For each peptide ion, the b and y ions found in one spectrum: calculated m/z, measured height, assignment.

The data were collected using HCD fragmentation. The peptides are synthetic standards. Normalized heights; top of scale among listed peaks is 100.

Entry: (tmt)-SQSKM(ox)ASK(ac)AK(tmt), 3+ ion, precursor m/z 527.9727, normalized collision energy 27
309.213 8 y3 2+
330.698 13 b4 2+
352.729 19 y4 2+
376.276 53 y1
388.247 13 y5 2+
404.215 13 b5 2+
439.734 27 b6 2+
447.313 100 y2
461.765 20 y6 2+
483.250 12 b7 2+
568.303 23 b8 2+
603.821 8 b9 2+
617.418 49 y3
660.388 14 b4
704.450 62 y4
775.488 20 y5
878.460 8 b6

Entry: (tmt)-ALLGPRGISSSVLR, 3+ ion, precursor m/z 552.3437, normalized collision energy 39
175.119 100 y1
288.203 5 y2
301.207 22 b1
387.271 4 y3
414.291 40 b2
419.279 20 b6 2+
447.790 3 b7 2+
474.303 8 y4
504.332 4 b8 2+
527.375 38 b3
536.317 8 y10 2+
547.848 8 b9 2+
561.336 17 y5
564.828 11 y11 2+
584.397 53 b4
591.364 18 b10 2+
621.370 24 y12 2+
634.880 99 b11 2+
648.367 49 y6
677.912 14 y13 2+
684.414 71 b12 2+
740.956 31 b13 2+
761.452 11 y7
818.473 38 y8
1268.752 3 b11

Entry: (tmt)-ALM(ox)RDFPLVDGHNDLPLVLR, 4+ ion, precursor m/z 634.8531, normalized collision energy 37
175.119 16 y1
288.203 4 y2
299.208 10 y5 2+
301.207 3 b1
359.218 1 b4 2+
387.271 7 y3
414.291 3 b2
416.731 7 b5 2+
490.265 7 b6 2+
500.355 11 y4
533.283 5 b12 3+
538.814 7 y9 2+
567.325 5 y10 2+
571.298 9 b13 3+
595.334 13 b8 2+
597.408 100 y5
609.640 39 b14 3+
624.838 2 y11 2+
644.868 6 b9 2+
647.335 4 b15 3+
674.373 2 y12 2+
679.686 2 b16 3+
702.381 22 b10 2+
710.492 27 y6
730.892 30 b11 2+
779.441 2 y14 2+
799.422 2 b12 2+
825.519 15 y7
913.956 2 b14 2+
939.562 23 y8
1248.670 1 y11

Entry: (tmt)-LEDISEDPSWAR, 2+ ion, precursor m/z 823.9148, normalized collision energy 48
175.119 59 y1
246.156 12 y2
343.254 25 b1
432.235 6 y3
472.297 21 b2
519.267 4 y4
587.324 80 b3
616.320 100 y5
700.408 12 b4
787.440 7 b5
916.482 4 b6
1031.509 12 b7

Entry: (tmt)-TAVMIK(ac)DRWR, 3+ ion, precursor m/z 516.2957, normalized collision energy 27
175.119 15 y1
259.153 100 y3 2+
316.667 1 y4 2+
331.218 2 b1
361.198 5 y2
402.255 5 b2
458.280 3 b6 2+
501.323 26 b3
517.299 30 y3
523.782 2 y7 2+
573.316 2 y8 2+
593.844 18 b8 2+
608.835 4 y9 2+
632.364 23 b4
686.884 11 b9 2+
745.448 6 b5
1030.580 17 b7